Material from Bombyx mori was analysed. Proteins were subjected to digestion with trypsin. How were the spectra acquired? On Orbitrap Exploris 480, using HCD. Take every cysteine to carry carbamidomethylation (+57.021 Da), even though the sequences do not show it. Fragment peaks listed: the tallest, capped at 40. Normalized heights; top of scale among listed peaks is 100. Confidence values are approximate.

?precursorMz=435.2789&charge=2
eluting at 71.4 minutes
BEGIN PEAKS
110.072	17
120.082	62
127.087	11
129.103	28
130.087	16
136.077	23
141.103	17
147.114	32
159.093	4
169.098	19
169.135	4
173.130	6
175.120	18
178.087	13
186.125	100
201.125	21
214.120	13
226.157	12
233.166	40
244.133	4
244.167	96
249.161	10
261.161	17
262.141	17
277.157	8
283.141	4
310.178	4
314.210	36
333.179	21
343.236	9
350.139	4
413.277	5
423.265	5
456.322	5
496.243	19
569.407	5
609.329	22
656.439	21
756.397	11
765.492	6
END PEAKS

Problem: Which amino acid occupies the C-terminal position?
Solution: Lysine, i.e. K.

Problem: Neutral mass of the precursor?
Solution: Taking the proton mass 1.00728 off the m/z and then multiplying by 2 gives 868.543 Da.

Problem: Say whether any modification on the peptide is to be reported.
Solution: No, none.

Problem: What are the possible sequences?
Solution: NVSLLVPK
Confidence in the match: 99%

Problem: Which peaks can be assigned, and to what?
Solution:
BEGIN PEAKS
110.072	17 [?]
120.082	62 [?]
127.087	11 [?]
129.103	28 [y1-18]
130.087	16 [y1-17]
136.077	23 [?]
141.103	17 [?]
147.114	32 [y1]
159.093	4 [?]
169.098	19 [?]
169.135	4 [?]
173.130	6 [?]
175.120	18 [?]
178.087	13 [?]
186.125	100 [a2]
201.125	21 [?]
214.120	13 [b2]
226.157	12 [y2-18]
233.166	40 [?]
244.133	4 [?]
244.167	96 [y2]
249.161	10 [?]
261.161	17 [?]
262.141	17 [?]
277.157	8 [?]
283.141	4 [b3-18]
310.178	4 [?]
314.210	36 [int(SLL)]
333.179	21 [?]
343.236	9 [y3]
350.139	4 [?]
413.277	5 [int(VSLL)]
423.265	5 [?]
456.322	5 [y4]
496.243	19 [?]
569.407	5 [y5]
609.329	22 [?]
656.439	21 [y6]
756.397	11 [?]
765.492	6 [?]
END PEAKS

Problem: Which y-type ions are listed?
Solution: y1, y2, y3, y4, y5 and y6.

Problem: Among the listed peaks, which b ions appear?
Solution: b2.